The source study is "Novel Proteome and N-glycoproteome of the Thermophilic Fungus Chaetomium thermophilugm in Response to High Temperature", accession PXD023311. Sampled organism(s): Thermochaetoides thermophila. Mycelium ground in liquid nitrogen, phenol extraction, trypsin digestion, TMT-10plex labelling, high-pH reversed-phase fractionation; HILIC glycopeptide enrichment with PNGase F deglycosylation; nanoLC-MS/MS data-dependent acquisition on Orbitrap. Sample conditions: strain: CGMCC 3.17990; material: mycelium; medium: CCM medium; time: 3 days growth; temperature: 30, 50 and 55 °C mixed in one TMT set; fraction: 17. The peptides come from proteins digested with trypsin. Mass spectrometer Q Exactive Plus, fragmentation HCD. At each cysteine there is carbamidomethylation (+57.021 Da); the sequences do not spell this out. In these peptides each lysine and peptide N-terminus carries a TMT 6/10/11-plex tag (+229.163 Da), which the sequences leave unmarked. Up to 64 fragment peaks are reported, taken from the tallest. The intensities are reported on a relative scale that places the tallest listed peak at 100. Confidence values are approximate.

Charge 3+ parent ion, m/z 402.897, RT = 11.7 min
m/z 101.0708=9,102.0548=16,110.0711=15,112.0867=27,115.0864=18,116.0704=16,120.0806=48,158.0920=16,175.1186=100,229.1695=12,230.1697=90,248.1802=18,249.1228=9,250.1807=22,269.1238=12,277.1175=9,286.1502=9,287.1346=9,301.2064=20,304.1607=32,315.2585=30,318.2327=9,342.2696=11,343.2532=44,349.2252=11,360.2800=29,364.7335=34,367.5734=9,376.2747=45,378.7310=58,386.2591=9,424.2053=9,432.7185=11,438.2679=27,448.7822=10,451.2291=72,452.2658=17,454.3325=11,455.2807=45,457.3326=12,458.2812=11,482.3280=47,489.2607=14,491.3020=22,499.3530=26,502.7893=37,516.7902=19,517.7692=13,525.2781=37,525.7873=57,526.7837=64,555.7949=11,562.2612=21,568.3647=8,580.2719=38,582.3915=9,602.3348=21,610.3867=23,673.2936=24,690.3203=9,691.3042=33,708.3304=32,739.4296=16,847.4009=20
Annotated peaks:
y1 175.1186
y2 304.1607
y3 451.2291
y4 580.2719
y5 708.3304
y6^2+ 432.7185
b1 343.2532
b2 499.3530
b2^2+ 250.1807
b4^2+ 378.7310
b5^2+ 452.2658
b6^2+ 516.7902
y1-NH3 158.0920
y2-H2O 286.1502
y2-NH3 287.1346
y4-H2O 562.2612
y5-H2O 690.3203
y5-NH3 691.3042
y6-NH3 847.4009
y6-NH3^2+ 424.2053
b2-NH3 482.3280
b3-NH3 610.3867
b4-NH3 739.4296
a1 315.2585
EF-CO internal 249.1228
EF internal 277.1175
Imm-Q 101.0708
Imm-E 102.0548
Imm-R-NH3 112.0867
Imm-F 120.0806
cleaved tag 230.1697
Candidate peptides:
* IRQEFER (75%)
* LRQEFER (20%)
Mass alone cannot separate the I and L versions.
Precursor neutral mass: 1205.669 Da